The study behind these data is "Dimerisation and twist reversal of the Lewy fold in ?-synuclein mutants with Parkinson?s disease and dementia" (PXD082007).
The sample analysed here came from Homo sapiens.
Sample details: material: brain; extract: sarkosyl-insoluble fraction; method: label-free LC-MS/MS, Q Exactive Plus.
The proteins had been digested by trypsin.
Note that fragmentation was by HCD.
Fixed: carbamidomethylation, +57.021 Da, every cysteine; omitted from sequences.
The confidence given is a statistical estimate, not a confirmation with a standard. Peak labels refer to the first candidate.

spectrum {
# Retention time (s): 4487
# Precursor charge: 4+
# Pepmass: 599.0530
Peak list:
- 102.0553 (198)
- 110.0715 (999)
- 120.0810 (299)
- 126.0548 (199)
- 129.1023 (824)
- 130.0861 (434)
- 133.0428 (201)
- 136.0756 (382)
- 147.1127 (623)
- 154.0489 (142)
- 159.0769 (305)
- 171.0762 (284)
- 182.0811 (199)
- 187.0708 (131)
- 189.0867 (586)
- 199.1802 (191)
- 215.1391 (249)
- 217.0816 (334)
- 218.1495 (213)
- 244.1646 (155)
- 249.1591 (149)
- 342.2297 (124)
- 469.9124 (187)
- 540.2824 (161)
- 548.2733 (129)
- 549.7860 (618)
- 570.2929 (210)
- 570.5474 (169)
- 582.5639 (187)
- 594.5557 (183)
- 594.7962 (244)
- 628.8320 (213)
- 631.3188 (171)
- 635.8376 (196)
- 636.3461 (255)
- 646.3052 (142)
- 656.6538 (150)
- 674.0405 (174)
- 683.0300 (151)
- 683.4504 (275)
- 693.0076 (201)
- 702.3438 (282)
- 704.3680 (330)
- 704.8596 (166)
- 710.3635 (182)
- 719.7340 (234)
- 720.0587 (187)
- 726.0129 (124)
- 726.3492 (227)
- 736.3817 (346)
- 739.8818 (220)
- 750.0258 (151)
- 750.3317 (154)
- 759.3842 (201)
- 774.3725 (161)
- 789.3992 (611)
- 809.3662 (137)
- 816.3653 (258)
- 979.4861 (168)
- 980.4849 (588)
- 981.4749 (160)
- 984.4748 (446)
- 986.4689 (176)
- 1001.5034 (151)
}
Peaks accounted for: 102.0553 = immonium E | 110.0715 = immonium H | 120.0810 = immonium F | 129.1023 = y(1)-H2O+ | 130.0861 = y(1)-NH3+ | 133.0428 = immonium C(cam) | 147.1127 = y(1)+ | 159.0769 = a(2)+ | 187.0708 = b(2)+ | 218.1495 = y(2)+ | 469.9124 = y(12)+++ | 570.2929 = y(20)++++ | 570.5474 = y(20)++++ isotope | 594.5557 = prec-H2O++++ | 594.7962 = prec-NH3++++ | 635.8376 = y(11)++ | 656.6538 = b(17)+++ | 683.0300 = y(18)+++ | 702.3438 = b(18)+++ | 704.3680 = y(12)++ | 726.0129 = b(19)+++ | 726.3492 = b(19)+++ isotope | 736.3817 = y(19)+++ | 739.8818 = y(13)++ | 816.3653 = b(7)+ | 984.4748 = b(17)++ | 986.4689 = b(9)+
Proposed peptide: DACLREAVAHENNRALFHAAK 0.99
Calculated mass: 2392.1818 Da; Error: +0.4 ppm; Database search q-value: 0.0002; Source protein: Gamma-soluble NSF attachment protein (NAPG, Q99747); Location: 56-76